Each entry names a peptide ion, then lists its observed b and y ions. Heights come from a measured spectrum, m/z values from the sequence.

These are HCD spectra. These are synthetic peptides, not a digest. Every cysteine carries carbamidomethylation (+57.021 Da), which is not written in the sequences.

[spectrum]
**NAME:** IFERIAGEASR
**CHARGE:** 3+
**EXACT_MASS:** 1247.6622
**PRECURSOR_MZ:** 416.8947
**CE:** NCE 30
• mz 175.119 intensity 0.05 [y1]
• mz 262.151 intensity 0.01 [y2]
• mz 333.188 intensity 0.05 [y3]
• mz 430.241 intensity 0.07 [y8²⁺]
• mz 494.762 intensity 0.38 [y9²⁺]
• mz 519.252 intensity 0.06 [y5]
• mz 546.303 intensity 0.02 [b4]
• mz 568.296 intensity 1.00 [y10²⁺]
• mz 590.289 intensity 0.05 [y6]
• mz 703.373 intensity 0.03 [y7]

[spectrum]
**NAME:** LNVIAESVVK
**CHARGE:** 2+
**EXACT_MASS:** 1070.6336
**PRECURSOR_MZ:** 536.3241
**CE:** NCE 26
• mz 147.113 intensity 0.03 [y1]
• mz 228.134 intensity 1.00 [b2]
• mz 246.181 intensity 0.04 [y2]
• mz 327.203 intensity 0.42 [b3]
• mz 345.250 intensity 0.01 [y3]
• mz 373.226 intensity 0.01 [y7²⁺]
• mz 422.761 intensity 0.02 [y8²⁺]
• mz 432.282 intensity 0.06 [y4]
• mz 440.287 intensity 0.04 [b4]
• mz 561.324 intensity 0.11 [y5]
• mz 632.361 intensity 0.85 [y6]
• mz 745.445 intensity 0.87 [y7]
• mz 844.514 intensity 0.60 [y8]
• mz 958.557 intensity 0.15 [y9]

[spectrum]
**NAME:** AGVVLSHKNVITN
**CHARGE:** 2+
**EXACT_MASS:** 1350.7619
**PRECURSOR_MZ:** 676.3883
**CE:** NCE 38
• mz 129.066 intensity 0.04 [b2]
• mz 133.061 intensity 0.34 [y1]
• mz 228.134 intensity 1.00 [b3]
• mz 234.108 intensity 0.55 [y2]
• mz 327.203 intensity 0.36 [b4]
• mz 347.193 intensity 0.04 [y3]
• mz 396.740 intensity 0.02 [b8²⁺]
• mz 413.233 intensity 0.01 [y7²⁺]
• mz 440.287 intensity 0.04 [b5]
• mz 453.761 intensity 0.23 [b9²⁺]
• mz 456.749 intensity 0.02 [y8²⁺]
• mz 503.296 intensity 0.15 [b10²⁺]
• mz 513.291 intensity 0.01 [y9²⁺]
• mz 527.319 intensity 0.02 [b6]
• mz 559.838 intensity 0.01 [b11²⁺]
• mz 562.825 intensity 0.01 [y10²⁺]
• mz 664.378 intensity 0.07 [b7]
• mz 688.399 intensity 0.08 [y6]
• mz 792.473 intensity 0.27 [b8]
• mz 825.458 intensity 0.07 [y7]
• mz 906.516 intensity 0.12 [b9]
• mz 912.490 intensity 0.10 [y8]
• mz 1005.584 intensity 0.18 [b10]
• mz 1025.574 intensity 0.08 [y9]
• mz 1118.668 intensity 0.07 [b11]
• mz 1124.642 intensity 0.04 [y10]

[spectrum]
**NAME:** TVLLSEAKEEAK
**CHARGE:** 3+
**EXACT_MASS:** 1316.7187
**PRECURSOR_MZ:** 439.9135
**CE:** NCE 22
• mz 201.123 intensity 0.15 [b2]
• mz 218.150 intensity 0.03 [y2]
• mz 314.207 intensity 0.02 [b3]
• mz 338.187 intensity 0.01 [y6²⁺]
• mz 446.225 intensity 0.07 [y8²⁺]
• mz 502.767 intensity 0.12 [y9²⁺]
• mz 559.309 intensity 1.00 [y10²⁺]
• mz 608.843 intensity 0.05 [y11²⁺]
• mz 675.367 intensity 0.01 [y6]
• mz 891.442 intensity 0.06 [y8]

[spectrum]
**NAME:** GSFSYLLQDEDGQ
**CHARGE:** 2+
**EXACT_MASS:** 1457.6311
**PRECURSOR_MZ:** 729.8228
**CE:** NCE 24
• mz 145.061 intensity 0.02 [b2]
• mz 147.076 intensity 0.42 [y1]
• mz 204.098 intensity 0.31 [y2]
• mz 292.129 intensity 0.05 [b3]
• mz 319.125 intensity 0.25 [y3]
• mz 379.161 intensity 0.18 [b4]
• mz 448.167 intensity 0.11 [y4]
• mz 542.225 intensity 0.15 [b5]
• mz 563.194 intensity 0.64 [y5]
• mz 655.309 intensity 0.47 [b6]
• mz 691.253 intensity 1.00 [y6]
• mz 768.393 intensity 0.36 [b7]
• mz 804.337 intensity 0.99 [y7]
• mz 896.451 intensity 0.16 [b8]
• mz 917.421 intensity 0.37 [y8]
• mz 1011.478 intensity 0.04 [b9]
• mz 1080.484 intensity 0.14 [y9]
• mz 1140.521 intensity 0.05 [b10]
• mz 1167.516 intensity 0.04 [y10]
• mz 1255.548 intensity 0.08 [b11]
• mz 1312.569 intensity 0.06 [b12]